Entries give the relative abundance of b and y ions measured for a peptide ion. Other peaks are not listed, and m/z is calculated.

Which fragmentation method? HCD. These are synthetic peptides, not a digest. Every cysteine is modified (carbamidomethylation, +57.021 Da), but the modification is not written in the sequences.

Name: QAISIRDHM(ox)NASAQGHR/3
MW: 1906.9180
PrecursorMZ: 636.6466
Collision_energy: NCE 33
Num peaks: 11
175.1190 66 y1
200.1030 25 b2
313.1870 16 b3
497.2579 21 y4
568.2950 20 y5
655.3270 95 y6
798.3764 81 y14++
798.8810 52 b15++
840.4071 60 y8
854.9185 100 y15++
890.4370 49 y16++

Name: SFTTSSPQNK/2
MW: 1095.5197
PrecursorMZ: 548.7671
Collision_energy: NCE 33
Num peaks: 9
147.1128 17 y1
235.1077 58 b2
261.1557 25 y2
336.1554 14 b3
486.2671 55 y4
573.2991 27 y5
660.3311 60 y6
761.3788 60 y7
862.4265 100 y8

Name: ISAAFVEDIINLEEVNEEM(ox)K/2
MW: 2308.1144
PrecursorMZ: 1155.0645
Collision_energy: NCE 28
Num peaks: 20
272.1605 13 b3
294.1482 18 y2
343.1976 10 b4
490.2660 29 b5
589.3344 34 b6
666.2763 34 y5
765.3447 26 y6
833.4039 43 b8
894.3873 26 y7
910.4351 46 y15++
946.4880 37 b9
1023.4299 47 y8
1136.5140 29 y9
1250.5569 100 y10
1286.6991 14 b12
1363.6410 70 y11
1476.7251 27 y12
1591.7520 34 y13
1720.7946 51 y14
1819.8630 23 y15

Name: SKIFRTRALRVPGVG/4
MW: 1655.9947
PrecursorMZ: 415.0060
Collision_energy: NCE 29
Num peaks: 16
175.1077 8 y2
216.1343 3 b2
384.7400 2 y8++
410.5912 3 b10+++
443.6018 4 y12+++
445.2720 11 b7++
475.9649 1 b12+++
476.2867 1 b4
481.2965 55 y13+++
494.9720 100 b13+++
513.3143 4 y10++
523.9949 17 y14+++
527.9949 18 b14+++
632.3879 1 b5
733.4355 2 b6
741.9544 2 b13++

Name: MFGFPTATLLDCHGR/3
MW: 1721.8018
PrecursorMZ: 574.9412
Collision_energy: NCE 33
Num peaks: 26
175.1190 3 y1
232.1404 7 y2
265.1186 7 y4++
279.1162 28 b2
322.6321 2 y5++
336.1376 37 b3
369.1993 6 y3
379.1741 3 y6++
435.7162 3 y7++
483.2061 1 b4
486.2400 6 y8++
521.7585 13 y9++
529.2300 21 y4
572.2824 10 y10++
620.8088 100 y11++
644.2569 34 y5
694.3430 8 y12++
722.8537 6 y13++
757.3410 40 y6
796.3879 4 y14++
853.3913 1 b8
870.4250 21 y7
971.4727 27 y8
1042.5099 20 y9
1143.5575 14 y10
1240.6102 10 y11

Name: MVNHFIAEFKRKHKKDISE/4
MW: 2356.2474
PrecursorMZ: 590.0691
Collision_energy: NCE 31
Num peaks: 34
148.0604 78 y1
231.1162 27 b2
235.0925 31 y2
315.1469 5 b5++
345.1591 7 b3
348.1765 3 y3
423.5860 4 y10+++
428.7298 5 y7++
472.6088 20 y11+++
482.2180 12 b4
539.3020 10 y13+++
546.9611 5 b13+++
570.8278 3 y9++
589.6594 22 b14+++
626.0195 16 y15+++
629.2864 23 b5
634.8753 20 y10++
670.7000 5 b16+++
671.7058 44 y16+++
687.3610 4 b11++
708.3947 46 b17+++
708.4095 46 y11++
709.7201 100 y17+++
719.3934 7 y6
737.4053 56 b18+++
742.3705 14 b6
742.7429 53 y18+++
772.9308 23 y12++
808.4493 44 y13++
813.4076 7 b7
864.9914 27 y14++
938.5256 22 y15++
942.4502 5 b8
1007.0551 4 y16++